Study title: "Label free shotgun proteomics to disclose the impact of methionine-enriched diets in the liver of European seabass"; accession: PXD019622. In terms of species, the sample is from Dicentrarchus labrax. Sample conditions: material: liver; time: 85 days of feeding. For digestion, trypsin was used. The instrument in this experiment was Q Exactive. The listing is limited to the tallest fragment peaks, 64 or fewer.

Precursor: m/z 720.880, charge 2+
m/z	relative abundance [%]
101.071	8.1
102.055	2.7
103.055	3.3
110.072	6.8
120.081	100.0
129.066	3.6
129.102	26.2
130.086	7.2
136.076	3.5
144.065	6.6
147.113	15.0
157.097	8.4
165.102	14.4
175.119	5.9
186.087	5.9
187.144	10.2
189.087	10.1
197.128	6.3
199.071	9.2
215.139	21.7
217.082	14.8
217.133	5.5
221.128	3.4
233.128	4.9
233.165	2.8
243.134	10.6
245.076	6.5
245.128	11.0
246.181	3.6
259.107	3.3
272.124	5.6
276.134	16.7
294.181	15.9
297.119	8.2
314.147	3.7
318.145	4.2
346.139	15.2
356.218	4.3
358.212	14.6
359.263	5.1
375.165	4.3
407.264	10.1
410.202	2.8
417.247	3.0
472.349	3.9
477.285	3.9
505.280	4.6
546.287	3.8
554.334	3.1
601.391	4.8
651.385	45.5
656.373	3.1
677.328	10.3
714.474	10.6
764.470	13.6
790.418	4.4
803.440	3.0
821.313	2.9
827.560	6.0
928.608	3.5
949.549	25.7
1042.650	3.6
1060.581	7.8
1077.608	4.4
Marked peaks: [(120.081, "imm F"), (651.385, "y5"), (129.102, "y1-H2O"), (949.549, "y8"), (276.134, "int. FQ"), (294.181, "y2"), (346.139, "b3-H2O"), (147.113, "y1"), (217.082, "b2"), (358.212, "int. LPF"), (764.470, "y6"), (245.128, "int. PF"), (407.264, "y3"), (189.087, "a2"), (199.071, "b2-H2O"), (101.071, "imm Q"), (1060.581, "y9-NH3"), (130.086, "y1-NH3"), (186.087, "int. QG"), (217.133, "int. PF-CO"), (505.280, "int. PFLF"), (1077.608, "y9"), (314.147, "int. QGQ"), (554.334, "y4")]
Possible peptides: {"DTFQGQLPFLFK": 0.99}
Molecular formula: C70H101N15O18; Monoisotopic mass: 1439.7449 Da; Protein: Mannose-6-phosphate isomerase (mpi, A0A8C4DFI7); Taxon: Dicentrarchus labrax